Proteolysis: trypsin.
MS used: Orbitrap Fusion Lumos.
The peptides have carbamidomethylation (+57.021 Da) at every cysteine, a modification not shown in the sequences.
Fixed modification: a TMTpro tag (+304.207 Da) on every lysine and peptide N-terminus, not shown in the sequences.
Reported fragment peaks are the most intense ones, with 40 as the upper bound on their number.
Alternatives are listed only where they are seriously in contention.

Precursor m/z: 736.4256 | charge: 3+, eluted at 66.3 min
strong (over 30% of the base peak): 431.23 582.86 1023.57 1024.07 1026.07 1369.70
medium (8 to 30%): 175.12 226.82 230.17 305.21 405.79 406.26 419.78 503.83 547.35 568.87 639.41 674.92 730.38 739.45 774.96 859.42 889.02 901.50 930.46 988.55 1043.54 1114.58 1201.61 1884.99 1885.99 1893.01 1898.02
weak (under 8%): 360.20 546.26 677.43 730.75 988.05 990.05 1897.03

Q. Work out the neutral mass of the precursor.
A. 2206.255 Da, i.e. (m/z − 1.00728) × 3.

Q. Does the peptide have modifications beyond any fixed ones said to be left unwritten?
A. No.

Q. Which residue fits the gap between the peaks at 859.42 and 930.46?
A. The match is alanine (A): gap 71.04, residue mass 71.04.

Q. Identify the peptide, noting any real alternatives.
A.
#1 TKPASAIAEAIDAGQR (near certain)

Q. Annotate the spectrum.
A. {"y4": 431.23, "y14": 1369.70, "b6^2": 582.86, "b7^2": 639.41, "b2^2": 419.78, "y9": 930.46, "y7": 730.38, "b9^2": 739.45, "b10^2": 774.96, "b8^2": 674.92, "b5^2": 547.35, "b12^2": 889.02, "y10": 1043.54, "y8": 859.42, "b4^2": 503.83, "b1": 406.26, "y12": 1201.61, "y1": 175.12, "y11": 1114.58, "whole tag": 305.21, "y15^2": 901.50, "y5": 546.26, "prec-NH3^3": 730.75, "y3": 360.20}

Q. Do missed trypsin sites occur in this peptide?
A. No.

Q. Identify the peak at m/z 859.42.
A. That's y8 at m/z 859.42, in other words the last 8 residues (EAIDAGQR), charge 1+.

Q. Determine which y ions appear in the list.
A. y1, y3, y4, y5, y7, y8, y9, y10, y11, y12, y14 and y15.

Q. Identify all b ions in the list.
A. b1, b2, b4, b5, b6, b7, b8, b9, b10 and b12.